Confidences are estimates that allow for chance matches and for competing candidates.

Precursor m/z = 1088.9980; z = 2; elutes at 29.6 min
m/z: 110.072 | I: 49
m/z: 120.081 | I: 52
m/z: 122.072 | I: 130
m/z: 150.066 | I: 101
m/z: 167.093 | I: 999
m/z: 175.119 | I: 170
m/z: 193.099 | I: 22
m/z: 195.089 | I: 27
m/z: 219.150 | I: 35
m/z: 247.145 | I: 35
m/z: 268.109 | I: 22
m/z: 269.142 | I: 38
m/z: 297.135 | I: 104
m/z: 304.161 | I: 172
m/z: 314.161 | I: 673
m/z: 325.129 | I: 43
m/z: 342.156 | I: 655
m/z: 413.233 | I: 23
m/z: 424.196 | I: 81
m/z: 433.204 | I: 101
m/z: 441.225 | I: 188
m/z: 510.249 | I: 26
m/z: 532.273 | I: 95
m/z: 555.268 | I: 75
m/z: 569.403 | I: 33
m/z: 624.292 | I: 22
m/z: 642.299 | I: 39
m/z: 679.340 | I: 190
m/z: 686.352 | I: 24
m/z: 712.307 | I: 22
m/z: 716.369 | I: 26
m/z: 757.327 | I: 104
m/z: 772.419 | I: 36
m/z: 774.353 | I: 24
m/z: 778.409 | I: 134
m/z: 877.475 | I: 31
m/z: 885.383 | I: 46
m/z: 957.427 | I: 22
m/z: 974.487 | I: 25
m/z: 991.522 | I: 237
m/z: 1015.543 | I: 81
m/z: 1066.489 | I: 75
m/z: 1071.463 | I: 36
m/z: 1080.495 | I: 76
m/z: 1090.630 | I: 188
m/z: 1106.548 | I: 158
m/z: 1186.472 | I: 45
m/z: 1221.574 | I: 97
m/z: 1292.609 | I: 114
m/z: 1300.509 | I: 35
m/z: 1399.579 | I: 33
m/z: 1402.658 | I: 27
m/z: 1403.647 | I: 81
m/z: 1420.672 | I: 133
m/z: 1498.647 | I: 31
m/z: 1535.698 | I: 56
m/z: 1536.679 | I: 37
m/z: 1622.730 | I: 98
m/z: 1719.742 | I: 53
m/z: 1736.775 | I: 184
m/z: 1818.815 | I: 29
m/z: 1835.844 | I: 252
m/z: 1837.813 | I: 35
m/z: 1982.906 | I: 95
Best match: [Carbamidomethyl]-HFVNSDQADDNVVFVEER 60%; else H[Carbamidomethyl]FVNSDQADDNVVFVEER 30%
Localization is not certain.
Fragment matches for the first candidate: 175.119 is y1; 304.161 is y2; 433.204 is y3; 532.273 is y4; 679.340 is y5; 778.409 is y6; 877.475 is y7; 991.522 is y8; 1106.548 is y9; 1221.574 is y10; 1292.609 is y11; 1420.672 is y12; 1535.698 is y13; 1622.730 is y14; 1736.775 is y15; 1835.844 is y16; 1982.906 is y17; 195.089 is b1; 342.156 is b2; 441.225 is b3; 555.268 is b4; 642.299 is b5; 757.327 is b6; 885.383 is b7; 1186.472 is b10; 1300.509 is b11; 1399.579 is b12; 1498.647 is b13; 974.487 is y8-NH3; 1402.658 is y12-H2O; 1403.647 is y12-NH3; 1719.742 is y15-NH3; 1818.815 is y16-NH3; 624.292 is b5-H2O; 167.093 is a1; 314.161 is a2; 413.233 is a3; 1080.495 is precursor-NH3^2+; 219.150 is internal-FV-CO; 247.145 is internal-FV; 110.072 is Imm-H; 120.081 is Imm-F

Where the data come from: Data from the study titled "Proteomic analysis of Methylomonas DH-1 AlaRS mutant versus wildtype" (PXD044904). In terms of species, the sample is from Methylomonas sp. Cell lysate proteins (100 µg) in TEAB reduced with DTT, alkylated with IAA, trypsin-digested, desalted on Oasis HLB; nanoLC on PepMap C18 50 cm, 130 min gradient; Q Exactive Plus positive mode, data-dependent top 12. Conditions of this sample: strain: DH-1; material: cells; medium: nitrate mineral salts medium with 20% methane. The peptides result from digestion with trypsin. Run on Q Exactive Plus, fragmented with HCD.